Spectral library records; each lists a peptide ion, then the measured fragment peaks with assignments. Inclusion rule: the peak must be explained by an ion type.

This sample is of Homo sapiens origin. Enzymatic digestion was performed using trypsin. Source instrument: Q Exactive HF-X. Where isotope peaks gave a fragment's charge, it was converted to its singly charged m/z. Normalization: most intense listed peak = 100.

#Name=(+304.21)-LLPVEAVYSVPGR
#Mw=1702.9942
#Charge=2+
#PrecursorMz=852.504
[136.076,11] imm Y
[158.093,6] y1-NH3
[175.119,31] y1
[305.214,39] cleaved tag
[312.167,23] y3-NH3
[326.171,13] internal-PVE
[329.194,29] y3
[390.304,26] a1
[397.208,12] internal-PVEA
[418.299,85] b1
[428.262,6] y4
[496.278,13] internal-PVEAV
[503.390,5] a2
[515.294,6] y5
[531.384,53] b2
[659.342,5] internal-PVEAVY
[678.358,9] y6
[727.505,4] b4
[777.426,5] y7
[848.463,29] y8
[856.548,5] b5
[927.586,13] b6
[977.508,10] y9
[1026.652,6] b7
[1076.576,6] y10
[1173.628,100] y11
[1286.714,34] y12
[1704.004,78] p
//
Chance of being right: 99%

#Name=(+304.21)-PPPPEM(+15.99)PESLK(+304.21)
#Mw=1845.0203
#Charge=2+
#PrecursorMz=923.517
[305.214,100] cleaved tag
[374.273,27] a1
[402.268,15] b1
[421.208,4] internal-PPPE
[451.321,48] y1
[471.326,20] a2
[564.406,13] y2
[568.379,13] a3
[651.437,22] y3
[794.477,5] a5
[822.469,18] b5
[859.523,12] y5-H2O
[877.533,55] y5
[905.506,11] b6-CH4SO
[960.570,21] y6-CH4SO
[969.500,6] b6
[1089.615,4] y7-CH4SO
[1131.601,5] b8-CH4SO
[1186.666,38] y8-CH4SO
[1250.664,10] y8
[1283.719,95] y9-CH4SO
[1331.711,4] b10-CH4SO
[1347.715,22] y9
[1380.772,86] y10-CH4SO
[1444.771,30] y10
[1846.033,12] p
//
Chance of being right: 99%

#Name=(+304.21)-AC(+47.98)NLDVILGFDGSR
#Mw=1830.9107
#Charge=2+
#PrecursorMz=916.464
[120.081,7] imm F
[158.093,7] y1-NH3
[175.119,19] y1
[305.214,28] cleaved tag
[319.173,79] y3
[348.256,17] a1
[376.252,100] b1
[434.199,12] y4
[527.246,10] b2
[638.290,41] y6
[641.290,27] b3
[751.374,39] y7
[754.374,11] b4
[852.374,10] b5-NH3
[864.459,15] y8
[869.401,7] b5
[963.525,15] y9
[1078.554,33] y10
[1288.657,13] y12-NH3
//
Chance of being right: 90%

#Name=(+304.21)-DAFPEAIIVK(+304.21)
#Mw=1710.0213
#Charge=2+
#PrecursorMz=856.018
[120.081,35] imm F
[227.103,11] internal-PE
[298.140,25] internal-PEA
[305.214,19] cleaved tag
[411.224,19] internal-PEAI
[420.242,59] b1
[451.321,75] y1
[463.284,9] a2
[491.279,63] b2
[524.308,11] internal-PEAII
[550.390,42] y2
[610.353,42] a3
[623.378,4] internal-PEAIIV
[638.348,100] b3
[663.474,39] y3
[776.558,13] y4
[847.596,12] y5
[864.444,27] b5
[907.484,8] a6
[935.481,49] b6
[1020.568,7] a7
[1048.565,44] b7
[1073.690,37] y7
[1161.648,22] b8
[1220.757,6] y8
[1260.716,11] b9
[1291.798,5] y9
[1711.033,32] p
//
Chance of being right: 99%

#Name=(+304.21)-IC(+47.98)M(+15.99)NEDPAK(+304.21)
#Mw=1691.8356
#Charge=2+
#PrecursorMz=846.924
[305.214,25] cleaved tag
[390.304,34] a1
[418.299,100] b1
[451.320,33] y1
[522.358,6] y2
[569.293,13] b2
[601.400,3] y3-H2O
[619.411,93] y3
[652.330,1] b3-CH4SO
[716.330,2] b3
[734.438,13] y4
[863.480,5] y5
[960.495,2] y6-NH3
[977.523,11] y6
[1060.561,9] y7-CH4SO
[1124.559,4] y7
//
Chance of being right: 90%